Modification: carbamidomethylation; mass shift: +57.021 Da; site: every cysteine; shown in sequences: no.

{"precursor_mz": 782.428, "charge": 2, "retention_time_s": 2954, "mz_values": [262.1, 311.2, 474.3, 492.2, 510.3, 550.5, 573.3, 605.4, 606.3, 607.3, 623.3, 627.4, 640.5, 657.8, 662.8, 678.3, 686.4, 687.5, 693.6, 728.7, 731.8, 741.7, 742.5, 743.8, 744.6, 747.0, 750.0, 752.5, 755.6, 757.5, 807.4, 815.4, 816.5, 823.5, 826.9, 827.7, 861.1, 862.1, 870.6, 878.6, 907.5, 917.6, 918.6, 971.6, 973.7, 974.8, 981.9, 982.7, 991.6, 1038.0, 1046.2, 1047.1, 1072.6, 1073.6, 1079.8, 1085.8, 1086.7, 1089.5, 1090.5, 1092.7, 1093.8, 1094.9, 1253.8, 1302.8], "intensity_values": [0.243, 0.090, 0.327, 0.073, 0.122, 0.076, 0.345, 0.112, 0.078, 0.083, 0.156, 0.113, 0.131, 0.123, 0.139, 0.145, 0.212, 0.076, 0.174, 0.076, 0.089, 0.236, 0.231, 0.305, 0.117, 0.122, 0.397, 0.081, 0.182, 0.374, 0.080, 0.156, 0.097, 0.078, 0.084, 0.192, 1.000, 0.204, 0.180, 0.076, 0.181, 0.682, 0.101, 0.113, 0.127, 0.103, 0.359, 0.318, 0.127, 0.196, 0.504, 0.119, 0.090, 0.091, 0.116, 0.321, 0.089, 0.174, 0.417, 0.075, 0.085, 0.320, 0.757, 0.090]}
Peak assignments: y_2 +SR 262.1 | y_4 +PD 474.3 | y_5 +V 573.3 | y_6 +I 686.4 | y_7 +A 757.5 | y_8 +L 870.6 | y_9 +T 971.6 | y_10 +N 1085.8 | y_12 +PA 1253.8 | y_12^2 627.4 | y_15^2 +PAA 747.0 | b_4 311.2 | b_9 807.4 | b_10 +A 878.6 | b_11 +I 991.6 | b_14 +VPD 1302.8 | b_11-H2O 973.7 | b_12-H2O 1072.6 | b_12-NH3 1073.6 | y_6+i 687.5 | y_10+i 1086.7
Match: APAAPANTLAIVPDSR 99%
Chemical formula: C68H114N20O22
Monoisotopic mass: 1562.8417 Da
Backbone bonds with an ion: 10 of 15
Residues the ladder does not order: P2-A4, P5-A6, P13-D14, S15-R16

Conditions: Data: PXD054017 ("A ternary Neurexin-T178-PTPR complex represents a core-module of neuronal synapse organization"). The study covers Mus musculus and Rattus norvegicus. Experimental condition: material: brain membrane fraction; treatment: affinity purification with anti-NRX1A; method: Orbitrap Elite, CID top10. Protein digestion was performed with trypsin. Fragmentation = CID. Fragment tolerance: 0.5 m/z.